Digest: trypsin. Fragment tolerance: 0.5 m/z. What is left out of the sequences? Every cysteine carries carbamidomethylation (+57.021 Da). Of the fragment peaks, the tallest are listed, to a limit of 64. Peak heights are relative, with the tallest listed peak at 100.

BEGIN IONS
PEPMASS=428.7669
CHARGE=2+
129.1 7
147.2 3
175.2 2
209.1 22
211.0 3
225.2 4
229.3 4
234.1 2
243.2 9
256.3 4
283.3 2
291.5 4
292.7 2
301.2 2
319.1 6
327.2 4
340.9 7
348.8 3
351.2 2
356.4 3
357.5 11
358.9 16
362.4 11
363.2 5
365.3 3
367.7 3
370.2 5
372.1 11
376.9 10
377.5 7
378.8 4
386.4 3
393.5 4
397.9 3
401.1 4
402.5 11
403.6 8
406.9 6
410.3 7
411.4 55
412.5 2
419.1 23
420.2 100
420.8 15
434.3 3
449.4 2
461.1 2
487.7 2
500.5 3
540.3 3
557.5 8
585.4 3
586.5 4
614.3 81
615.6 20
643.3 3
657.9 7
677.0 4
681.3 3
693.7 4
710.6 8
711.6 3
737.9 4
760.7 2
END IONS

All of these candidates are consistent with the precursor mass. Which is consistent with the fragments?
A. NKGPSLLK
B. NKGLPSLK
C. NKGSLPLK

Choice C, NKGSLPLK. The number of matched b and y ions is 6 for A, 6 for B and 8 for C.

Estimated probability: 90%
Fragment annotation: 147.2 -> y1 | 225.2 -> b2-H2O | 243.2 -> b2 | 283.3 -> b3-NH3 | 357.5 -> y3 | 370.2 -> b4-NH3 | 372.1 -> y7^2 | 420.2 -> prec-H2O^2 | 500.5 -> b5 | 557.5 -> y5 | 614.3 -> y6 | 710.6 -> b7 | 711.6 -> b7 iso1